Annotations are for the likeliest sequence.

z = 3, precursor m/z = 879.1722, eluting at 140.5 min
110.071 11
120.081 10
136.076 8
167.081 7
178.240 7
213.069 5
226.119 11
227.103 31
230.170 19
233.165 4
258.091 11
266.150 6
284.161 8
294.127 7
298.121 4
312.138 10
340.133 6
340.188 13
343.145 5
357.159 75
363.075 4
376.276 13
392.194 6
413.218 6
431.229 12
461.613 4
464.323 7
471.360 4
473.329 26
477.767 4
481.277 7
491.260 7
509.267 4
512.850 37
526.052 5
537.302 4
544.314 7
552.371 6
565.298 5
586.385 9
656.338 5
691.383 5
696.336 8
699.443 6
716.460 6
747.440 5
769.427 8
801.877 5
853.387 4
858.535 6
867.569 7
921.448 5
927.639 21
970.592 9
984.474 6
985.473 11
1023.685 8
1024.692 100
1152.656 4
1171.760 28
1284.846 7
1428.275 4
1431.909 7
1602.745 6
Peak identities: 376.276 [y1 +K[TMT6plex]] | 473.329 [y2 +P] | 927.639 [y4 +PK[TMT6plex]] | 464.323 [y4^2] | 1024.692 [y5 +P] | 512.850 [y5^2] | 1171.760 [y6 +F] | 586.385 [y6^2] | 1284.846 [y7 +I] | 1431.909 [y8 +F] | 716.460 [y8^2] | 970.592 [y14^2] | 258.091 [b2 +C[Carbamidomethyl]P] | 357.159 [b3 +V] | 696.336 [b6 +PEI] | 921.448 [b9 +PGA] | 226.119 [int PGA] | 227.103 [int PE] | 266.150 [int PSV-H2O] | 284.161 [int PSV] | 340.188 [int PEI] | 431.229 [int PSVF] | 544.314 [int PSVFI] | 552.371 [int PPK[TMT6plex]] | 565.298 [int PEIPGA] | 691.383 [int PSVFIF] | 699.443 [int FPPK[TMT6plex]] | 120.081 [imm F] | 230.170 [whole tag]
Suggested sequence: C[Carbamidomethyl]PVPEIPGAPSVFIFPPK[TMT6plex]PK[TMT6plex]
P(correct): 0.99
Molecular formula: C121[13C]8H201N25[15N]2O29S
Monoisotopic mass: 2634.5013 Da
Matched intensity: 71%
Bonds covered: 11 of 19
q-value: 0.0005
Precursor neutral mass: 2634.495 Da
Residues whose order the peaks leave open: C1-P2, P4-I6, P7-A9, P10-V12, P17-K18

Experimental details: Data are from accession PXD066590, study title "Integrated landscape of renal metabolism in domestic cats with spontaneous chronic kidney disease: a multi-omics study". Sample: Felis catus. Recorded for this sample: material: kidney medulla. For digestion, trypsin was used. What were the spectra measured on? Orbitrap Fusion Lumos.